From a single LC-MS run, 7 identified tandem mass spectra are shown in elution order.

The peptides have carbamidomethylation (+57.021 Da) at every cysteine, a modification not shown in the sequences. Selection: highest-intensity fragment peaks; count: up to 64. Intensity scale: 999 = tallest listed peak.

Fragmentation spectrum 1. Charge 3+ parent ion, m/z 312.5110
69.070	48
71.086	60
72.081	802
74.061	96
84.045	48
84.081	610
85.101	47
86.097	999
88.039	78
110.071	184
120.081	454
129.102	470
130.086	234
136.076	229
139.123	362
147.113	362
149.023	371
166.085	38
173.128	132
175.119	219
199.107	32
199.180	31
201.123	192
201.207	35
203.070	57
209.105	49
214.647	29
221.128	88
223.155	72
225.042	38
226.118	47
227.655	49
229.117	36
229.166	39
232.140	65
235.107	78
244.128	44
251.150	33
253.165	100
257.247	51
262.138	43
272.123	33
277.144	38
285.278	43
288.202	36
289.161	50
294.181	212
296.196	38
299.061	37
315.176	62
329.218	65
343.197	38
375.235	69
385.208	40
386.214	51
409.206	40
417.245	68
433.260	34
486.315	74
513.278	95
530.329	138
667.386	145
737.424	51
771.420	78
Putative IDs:
#1 VKDLADFK [85%]
Precursor error: -1.3 ppm
Order not shown by the fragments: V1-D3, L4-A5
Annotated peaks:
69.070	48	none
71.086	60	none
72.081	802	Imm-V
74.061	96	y1++
84.045	48	none
84.081	610	Imm-K-NH3
85.101	47	none
86.097	999	Imm-L/I
88.039	78	Imm-D
110.071	184	none
120.081	454	Imm-F
129.102	470	y1-H2O
130.086	234	y1-NH3
136.076	229	none
139.123	362	none
147.113	362	y1
149.023	371	none
166.085	38	none
173.128	132	none
175.119	219	none
199.107	32	none
199.180	31	none
201.123	192	none
201.207	35	none
203.070	57	none
209.105	49	none
214.647	29	none
221.128	88	none
223.155	72	none
225.042	38	none
226.118	47	none
227.655	49	none
229.117	36	none
229.166	39	none
232.140	65	none
235.107	78	none
244.128	44	none
251.150	33	none
253.165	100	none
257.247	51	none
262.138	43	none
272.123	33	none
277.144	38	none
285.278	43	none
288.202	36	none
289.161	50	none
294.181	212	y2
296.196	38	none
299.061	37	none
315.176	62	none
329.218	65	none
343.197	38	b3
375.235	69	none
385.208	40	none
386.214	51	none
409.206	40	y3
417.245	68	none
433.260	34	none
486.315	74	none
513.278	95	none
530.329	138	none
667.386	145	none
737.424	51	none
771.420	78	none

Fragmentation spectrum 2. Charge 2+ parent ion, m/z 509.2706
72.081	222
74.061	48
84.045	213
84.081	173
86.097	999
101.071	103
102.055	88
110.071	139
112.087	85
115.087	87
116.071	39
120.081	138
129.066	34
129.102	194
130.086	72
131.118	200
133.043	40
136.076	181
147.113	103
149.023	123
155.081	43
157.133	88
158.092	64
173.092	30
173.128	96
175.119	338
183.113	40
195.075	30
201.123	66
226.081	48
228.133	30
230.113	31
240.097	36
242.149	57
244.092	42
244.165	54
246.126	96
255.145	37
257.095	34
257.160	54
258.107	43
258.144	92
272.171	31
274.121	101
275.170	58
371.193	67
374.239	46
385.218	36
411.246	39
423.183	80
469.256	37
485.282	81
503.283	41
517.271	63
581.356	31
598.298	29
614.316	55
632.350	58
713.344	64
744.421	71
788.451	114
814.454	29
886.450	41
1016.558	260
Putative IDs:
#1 LCIQEVQK [99%]
Precursor error: -5.7 ppm
Protein match: Proteasome subunit beta (A0A3Q0KHT5)
Order not shown by the fragments: L1-C2, I3-Q4
Annotated peaks:
72.081	222	Imm-V
74.061	48	none
84.045	213	Imm-E-H2O
84.081	173	Imm-K-NH3
86.097	999	Imm-L/I
101.071	103	Imm-Q
102.055	88	Imm-E
110.071	139	none
112.087	85	none
115.087	87	none
116.071	39	none
120.081	138	none
129.066	34	none
129.102	194	y1-H2O
130.086	72	y1-NH3
131.118	200	none
133.043	40	Imm-C(cam)
136.076	181	none
147.113	103	y1
149.023	123	none
155.081	43	none
157.133	88	none
158.092	64	none
173.092	30	none
173.128	96	none
175.119	338	none
183.113	40	none
195.075	30	none
201.123	66	none
226.081	48	none
228.133	30	none
230.113	31	none
240.097	36	none
242.149	57	none
244.092	42	none
244.165	54	none
246.126	96	a2
255.145	37	none
257.095	34	none
257.160	54	y2-H2O
258.107	43	none
258.144	92	y2-NH3
272.171	31	none
274.121	101	b2
275.170	58	y2
371.193	67	int. IQE
374.239	46	y3
385.218	36	none
411.246	39	none
423.183	80	none
469.256	37	none
485.282	81	none
503.283	41	y4
517.271	63	none
581.356	31	none
598.298	29	none
614.316	55	y5-NH3
632.350	58	none
713.344	64	none
744.421	71	y6
788.451	114	none
814.454	29	none
886.450	41	y7-H2O
1016.558	260	none

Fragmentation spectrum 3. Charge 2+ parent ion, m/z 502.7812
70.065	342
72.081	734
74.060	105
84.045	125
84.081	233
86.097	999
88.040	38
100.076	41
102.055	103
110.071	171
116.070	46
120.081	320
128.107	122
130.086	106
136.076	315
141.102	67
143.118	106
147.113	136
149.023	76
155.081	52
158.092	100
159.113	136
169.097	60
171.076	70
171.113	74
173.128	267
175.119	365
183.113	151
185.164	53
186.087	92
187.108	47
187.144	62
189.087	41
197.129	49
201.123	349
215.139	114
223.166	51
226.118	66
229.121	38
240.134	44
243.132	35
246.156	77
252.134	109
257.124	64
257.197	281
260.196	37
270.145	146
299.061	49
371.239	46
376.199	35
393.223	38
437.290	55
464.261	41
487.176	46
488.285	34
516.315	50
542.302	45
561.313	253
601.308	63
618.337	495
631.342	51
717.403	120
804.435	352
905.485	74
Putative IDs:
#1 VTSVGPAFAR [99%]
Precursor error: +2.8 ppm
Order not shown by the fragments: none
Annotated peaks:
70.065	342	Imm-P
72.081	734	Imm-V
74.060	105	Imm-T
84.045	125	none
84.081	233	none
86.097	999	none
88.040	38	none
100.076	41	none
102.055	103	none
110.071	171	none
116.070	46	none
120.081	320	Imm-F
128.107	122	none
130.086	106	none
136.076	315	none
141.102	67	int. PA-CO
143.118	106	none
147.113	136	none
149.023	76	none
155.081	52	int. GP
158.092	100	y1-NH3
159.113	136	int. SV-CO
169.097	60	int. PA
171.076	70	int. TS-H2O
171.113	74	none
173.128	267	a2
175.119	365	y1
183.113	151	b2-H2O
185.164	53	none
186.087	92	none
187.108	47	int. SV
187.144	62	none
189.087	41	int. TS
197.129	49	none
201.123	349	b2
215.139	114	none
223.166	51	none
226.118	66	int. GPA
229.121	38	none
240.134	44	none
243.132	35	none
246.156	77	y2
252.134	109	none
257.124	64	none
257.197	281	none
260.196	37	none
270.145	146	b3-H2O
299.061	49	none
371.239	46	none
376.199	35	y3-NH3
393.223	38	y3
437.290	55	none
464.261	41	y4
487.176	46	none
488.285	34	none
516.315	50	none
542.302	45	none
561.313	253	y5
601.308	63	y6-NH3
618.337	495	y6
631.342	51	none
717.403	120	y7
804.435	352	y8
905.485	74	y9

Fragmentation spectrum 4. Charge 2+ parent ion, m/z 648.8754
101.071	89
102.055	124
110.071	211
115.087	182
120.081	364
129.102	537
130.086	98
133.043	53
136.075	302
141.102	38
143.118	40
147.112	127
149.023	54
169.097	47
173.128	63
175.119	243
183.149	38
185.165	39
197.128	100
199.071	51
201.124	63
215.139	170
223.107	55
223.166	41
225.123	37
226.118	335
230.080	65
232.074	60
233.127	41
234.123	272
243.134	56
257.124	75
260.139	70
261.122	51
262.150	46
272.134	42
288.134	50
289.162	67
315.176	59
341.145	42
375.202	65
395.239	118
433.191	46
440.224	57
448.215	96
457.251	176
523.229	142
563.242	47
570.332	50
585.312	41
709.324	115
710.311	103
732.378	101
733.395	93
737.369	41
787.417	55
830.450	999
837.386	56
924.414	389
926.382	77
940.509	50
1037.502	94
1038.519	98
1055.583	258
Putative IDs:
#1 KLPQPYLPANR [99%]
Precursor error: +1.0 ppm
Protein match: Putative syntaxin binding protein-1,2,3 (A0A3Q0KLU6)
Order not shown by the fragments: K1-Q4, P8-A9
Annotated peaks:
101.071	89	Imm-Q
102.055	124	none
110.071	211	none
115.087	182	none
120.081	364	none
129.102	537	none
130.086	98	none
133.043	53	none
136.075	302	Imm-Y
141.102	38	none
143.118	40	none
147.112	127	none
149.023	54	none
169.097	47	none
173.128	63	none
175.119	243	y1
183.149	38	none
185.165	39	none
197.128	100	none
199.071	51	none
201.124	63	none
215.139	170	none
223.107	55	none
223.166	41	none
225.123	37	none
226.118	335	none
230.080	65	none
232.074	60	none
233.127	41	none
234.123	272	none
243.134	56	none
257.124	75	none
260.139	70	none
261.122	51	none
262.150	46	none
272.134	42	y2-NH3
288.134	50	none
289.162	67	y2
315.176	59	none
341.145	42	none
375.202	65	none
395.239	118	none
433.191	46	none
440.224	57	y4-NH3
448.215	96	none
457.251	176	y4
523.229	142	none
563.242	47	none
570.332	50	y5
585.312	41	none
709.324	115	none
710.311	103	none
732.378	101	none
733.395	93	y6
737.369	41	none
787.417	55	none
830.450	999	y7
837.386	56	none
924.414	389	none
926.382	77	none
940.509	50	none
1037.502	94	none
1038.519	98	none
1055.583	258	none
Probably co-isolated: NFISQGAYENR, 2+, precursor 649.81. Ions: 375.202: b3 | 709.324: y6 | 837.386: y7 | 924.414: y8 | 1037.502: y9

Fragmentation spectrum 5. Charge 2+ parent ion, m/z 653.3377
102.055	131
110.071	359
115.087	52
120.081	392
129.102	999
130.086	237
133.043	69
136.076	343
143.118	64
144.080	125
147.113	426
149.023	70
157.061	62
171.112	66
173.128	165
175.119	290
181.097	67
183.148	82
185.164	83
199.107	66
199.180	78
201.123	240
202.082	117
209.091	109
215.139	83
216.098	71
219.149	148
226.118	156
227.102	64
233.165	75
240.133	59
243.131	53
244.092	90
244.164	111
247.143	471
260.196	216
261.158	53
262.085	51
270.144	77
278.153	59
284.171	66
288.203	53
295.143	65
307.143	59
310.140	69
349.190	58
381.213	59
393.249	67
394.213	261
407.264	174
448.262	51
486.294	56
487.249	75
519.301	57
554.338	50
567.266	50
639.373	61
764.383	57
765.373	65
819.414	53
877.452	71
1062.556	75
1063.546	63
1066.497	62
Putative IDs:
#1 DKCGAAAIAGLMK [90%]
Precursor error: +2.1 ppm
Order not shown by the fragments: D1-K2, C3-I8, G10-L11
Annotated peaks:
102.055	131	none
110.071	359	none
115.087	52	none
120.081	392	none
129.102	999	y1-H2O
130.086	237	y1-NH3
133.043	69	Imm-C(cam)
136.076	343	none
143.118	64	none
144.080	125	none
147.113	426	y1
149.023	70	none
157.061	62	none
171.112	66	none
173.128	165	none
175.119	290	none
181.097	67	none
183.148	82	none
185.164	83	none
199.107	66	none
199.180	78	none
201.123	240	none
202.082	117	none
209.091	109	none
215.139	83	none
216.098	71	none
219.149	148	none
226.118	156	b2-H2O
227.102	64	b2-NH3
233.165	75	none
240.133	59	none
243.131	53	none
244.092	90	none
244.164	111	none
247.143	471	none
260.196	216	none
261.158	53	none
262.085	51	none
270.144	77	none
278.153	59	y2
284.171	66	none
288.203	53	none
295.143	65	none
307.143	59	none
310.140	69	none
349.190	58	none
381.213	59	none
393.249	67	none
394.213	261	none
407.264	174	none
448.262	51	y4
486.294	56	none
487.249	75	none
519.301	57	y5
554.338	50	none
567.266	50	none
639.373	61	none
764.383	57	none
765.373	65	none
819.414	53	none
877.452	71	none
1062.556	75	y11
1063.546	63	none
1066.497	62	none

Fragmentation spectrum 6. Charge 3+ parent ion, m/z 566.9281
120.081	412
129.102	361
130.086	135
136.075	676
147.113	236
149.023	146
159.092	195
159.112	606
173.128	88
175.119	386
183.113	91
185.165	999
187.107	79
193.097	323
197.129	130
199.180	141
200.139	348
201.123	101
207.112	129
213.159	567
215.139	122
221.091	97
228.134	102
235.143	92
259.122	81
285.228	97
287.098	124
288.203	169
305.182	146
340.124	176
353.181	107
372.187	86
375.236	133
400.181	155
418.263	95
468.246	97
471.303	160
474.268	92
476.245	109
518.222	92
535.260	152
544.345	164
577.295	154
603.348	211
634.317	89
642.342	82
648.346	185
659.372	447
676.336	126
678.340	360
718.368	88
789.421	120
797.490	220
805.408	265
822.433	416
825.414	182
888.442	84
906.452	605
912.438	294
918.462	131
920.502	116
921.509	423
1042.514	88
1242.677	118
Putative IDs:
#1 SVSDHMHDWWLGTK [90%]
Precursor error: +0.3 ppm
Protein match: Malate dehydrogenase (G4V7Z7)
Order not shown by the fragments: S1-V2, S3-M6, H7-W10, G12-T13
Annotated peaks:
120.081	412	none
129.102	361	y1-H2O
130.086	135	y1-NH3
136.075	676	none
147.113	236	y1
149.023	146	none
159.092	195	Imm-W
159.112	606	a2
173.128	88	none
175.119	386	none
183.113	91	none
185.165	999	none
187.107	79	b2
193.097	323	none
197.129	130	none
199.180	141	none
200.139	348	none
201.123	101	y4-NH3++
207.112	129	none
213.159	567	none
215.139	122	none
221.091	97	none
228.134	102	none
235.143	92	none
259.122	81	none
285.228	97	none
287.098	124	none
288.203	169	none
305.182	146	y3
340.124	176	none
353.181	107	none
372.187	86	none
375.236	133	none
400.181	155	none
418.263	95	y4
468.246	97	none
471.303	160	none
474.268	92	none
476.245	109	none
518.222	92	none
535.260	152	none
544.345	164	none
577.295	154	none
603.348	211	none
634.317	89	none
642.342	82	none
648.346	185	none
659.372	447	none
676.336	126	none
678.340	360	none
718.368	88	none
789.421	120	none
797.490	220	none
805.408	265	none
822.433	416	none
825.414	182	none
888.442	84	none
906.452	605	none
912.438	294	none
918.462	131	none
920.502	116	none
921.509	423	none
1042.514	88	y8
1242.677	118	none
Probably co-isolated: GYSFTTTAER, 2+, precursor 566.77. Ions: 175.119: y1 | 221.091: b2 | 476.245: y4 | 577.295: y5 | 678.340: y6 | 825.414: y7 | 912.438: y8

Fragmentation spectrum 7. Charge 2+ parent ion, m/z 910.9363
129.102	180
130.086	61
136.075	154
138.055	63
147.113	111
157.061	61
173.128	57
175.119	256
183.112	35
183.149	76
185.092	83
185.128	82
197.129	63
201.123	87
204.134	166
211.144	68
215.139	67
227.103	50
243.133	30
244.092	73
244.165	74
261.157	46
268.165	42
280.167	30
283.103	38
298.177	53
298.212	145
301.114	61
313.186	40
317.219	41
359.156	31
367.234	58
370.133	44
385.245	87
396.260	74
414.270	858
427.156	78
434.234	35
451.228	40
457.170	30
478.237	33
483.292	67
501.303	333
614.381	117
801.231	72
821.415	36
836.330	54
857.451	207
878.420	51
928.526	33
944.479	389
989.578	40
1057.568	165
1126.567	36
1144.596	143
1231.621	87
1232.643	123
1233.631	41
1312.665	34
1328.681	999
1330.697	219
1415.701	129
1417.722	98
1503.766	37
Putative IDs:
#1 GSSSSSPSSLSGTTFYIR [90%]
Precursor error: -0.4 ppm
Protein match: Vacuolar protein-sorting-associated protein 36 (G4VK07)
Order not shown by the fragments: G1-S5, G12-I17
Annotated peaks:
129.102	180	none
130.086	61	none
136.075	154	Imm-Y
138.055	63	none
147.113	111	none
157.061	61	none
173.128	57	none
175.119	256	y1
183.112	35	none
183.149	76	none
185.092	83	none
185.128	82	none
197.129	63	none
201.123	87	none
204.134	166	none
211.144	68	none
215.139	67	none
227.103	50	none
243.133	30	none
244.092	73	none
244.165	74	none
261.157	46	none
268.165	42	none
280.167	30	none
283.103	38	none
298.177	53	none
298.212	145	none
301.114	61	b4-H2O
313.186	40	none
317.219	41	none
359.156	31	int. SSSP
367.234	58	none
370.133	44	none
385.245	87	none
396.260	74	none
414.270	858	none
427.156	78	none
434.234	35	y3-NH3
451.228	40	none
457.170	30	none
478.237	33	none
483.292	67	none
501.303	333	none
614.381	117	none
801.231	72	none
821.415	36	none
836.330	54	none
857.451	207	y7
878.420	51	none
928.526	33	none
944.479	389	y8
989.578	40	none
1057.568	165	y9
1126.567	36	none
1144.596	143	y10
1231.621	87	y11
1232.643	123	none
1233.631	41	none
1312.665	34	none
1328.681	999	y12
1330.697	219	none
1415.701	129	y13
1417.722	98	none
1503.766	37	none

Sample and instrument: Sample from Schistosoma mansoni. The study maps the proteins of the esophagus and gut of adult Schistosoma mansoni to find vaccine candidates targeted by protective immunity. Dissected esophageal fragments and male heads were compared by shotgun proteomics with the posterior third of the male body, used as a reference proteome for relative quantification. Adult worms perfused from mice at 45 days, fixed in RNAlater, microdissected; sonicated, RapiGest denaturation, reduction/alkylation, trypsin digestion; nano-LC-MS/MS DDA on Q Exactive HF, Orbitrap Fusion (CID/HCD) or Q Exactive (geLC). Digested with trypsin.